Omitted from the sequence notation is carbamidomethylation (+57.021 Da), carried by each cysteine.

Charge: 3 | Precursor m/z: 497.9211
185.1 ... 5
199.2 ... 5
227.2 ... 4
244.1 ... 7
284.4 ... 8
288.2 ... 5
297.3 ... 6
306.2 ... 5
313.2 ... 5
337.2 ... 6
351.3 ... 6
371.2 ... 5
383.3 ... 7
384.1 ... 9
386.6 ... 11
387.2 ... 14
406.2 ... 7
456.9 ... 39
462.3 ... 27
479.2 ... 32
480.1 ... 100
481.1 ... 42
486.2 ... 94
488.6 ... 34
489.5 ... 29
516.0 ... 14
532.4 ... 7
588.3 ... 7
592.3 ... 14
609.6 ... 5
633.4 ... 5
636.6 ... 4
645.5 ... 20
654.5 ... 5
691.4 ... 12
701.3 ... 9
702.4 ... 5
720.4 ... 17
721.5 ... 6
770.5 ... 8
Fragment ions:
* 532.4 = y5
* 633.4 = y6 +T
* 720.4 = y7 +S
* 654.5 = y12^2+
* 185.1 = b2 +AL
* 588.3 = b5 +NEC
* 701.3 = b6 +I
* 386.6 = b7^2+ +A
* 313.2 = y3-H2O
* 645.5 = y12-H2O^2+
* 702.4 = b6 M+1
* 721.5 = y7 M+1
Candidate peptides:
1) ALNECIASTSNALK (confidence 90%)
Calculated monoisotopic mass: 1490.7399 Da
Precursor mass error: +1.1 ppm
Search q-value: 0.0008
From protein: Transcription regulatory protein SNF12 (SNF12, P53628)
Residues: 514-527
Protein's organism: Saccharomyces cerevisiae
Precursor neutral mass: 1490.741 Da
Order not shown by the fragments: A1-L2, N3-C5, S10-K14

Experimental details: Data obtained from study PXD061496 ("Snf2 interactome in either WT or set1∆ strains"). Source organism: Saccharomyces cerevisiae. Sample conditions: material: Snf2-GFP affinity purification; extract: GFP nanobody pull-down, in-gel trypsin digest. Cleaved with trypsin. The instrument was Orbitrap Fusion. The fragment scans are low resolution (about ±0.5 m/z).